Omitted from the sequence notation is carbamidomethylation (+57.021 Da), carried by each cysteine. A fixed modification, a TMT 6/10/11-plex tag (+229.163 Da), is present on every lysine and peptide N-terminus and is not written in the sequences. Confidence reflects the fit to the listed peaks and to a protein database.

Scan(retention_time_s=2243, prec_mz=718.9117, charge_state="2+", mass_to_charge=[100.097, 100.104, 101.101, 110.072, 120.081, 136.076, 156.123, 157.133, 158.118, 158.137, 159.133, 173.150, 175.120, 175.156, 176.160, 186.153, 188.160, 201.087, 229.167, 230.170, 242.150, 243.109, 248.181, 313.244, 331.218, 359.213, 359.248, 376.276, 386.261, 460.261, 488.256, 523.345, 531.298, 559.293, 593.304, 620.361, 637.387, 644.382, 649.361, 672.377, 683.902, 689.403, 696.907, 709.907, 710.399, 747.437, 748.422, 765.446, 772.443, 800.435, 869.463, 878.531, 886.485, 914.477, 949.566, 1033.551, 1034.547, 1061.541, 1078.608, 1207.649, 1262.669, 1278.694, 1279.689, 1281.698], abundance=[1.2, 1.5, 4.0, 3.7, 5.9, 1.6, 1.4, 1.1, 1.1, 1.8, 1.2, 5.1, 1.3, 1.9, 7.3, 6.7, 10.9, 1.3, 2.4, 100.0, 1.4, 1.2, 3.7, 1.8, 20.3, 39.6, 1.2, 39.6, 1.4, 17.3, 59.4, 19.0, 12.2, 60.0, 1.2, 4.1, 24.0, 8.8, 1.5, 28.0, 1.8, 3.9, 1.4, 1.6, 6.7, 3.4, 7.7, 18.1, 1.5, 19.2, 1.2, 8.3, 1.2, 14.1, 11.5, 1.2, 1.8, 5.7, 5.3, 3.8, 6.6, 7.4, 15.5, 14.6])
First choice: EEAIQNFK
Posterior probability: 0.99
Other possibilities: none close
Explained intensity: 82%
Backbone bonds with an ion: 7 of 7
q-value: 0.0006
From protein: Transcription elongation regulator 1 (Tcerg1, Q8CGF7)
Residues the ladder does not order: none
Ion assignments:
120.081 Imm-F
201.087 internal EA
230.170 intact tag
242.150 internal IQ
243.109 internal QN
331.218 a1
359.213 b1
359.248 y1-NH3
376.276 y1
460.261 a2
488.256 b2
523.345 y2
531.298 a3
559.293 b3
620.361 y3-NH3
637.387 y3
644.382 a4
672.377 b4
709.907 precursor-H2O^2
710.399 precursor-NH3^2
747.437 y4-H2O
748.422 y4-NH3
765.446 y4
772.443 a5
800.435 b5
878.531 y5
886.485 a6
914.477 b6
949.566 y6
1033.551 a7
1061.541 b7
1078.608 y7

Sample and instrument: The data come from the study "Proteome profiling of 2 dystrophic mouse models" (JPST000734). Organism of origin: Mus musculus. Sample conditions: strain: C57BL/6 background; material: tibialis anterior muscle; health: mixed: healthy and Duchenne muscular dystrophy models; time: 80 weeks of age; multiplexed genotypes: wild type, mdx, mdx52 (3 mice each); fraction: IEF fraction 46. Proteins were cut into peptides with trypsin. Instrument = Q Exactive; fragmentation = HCD.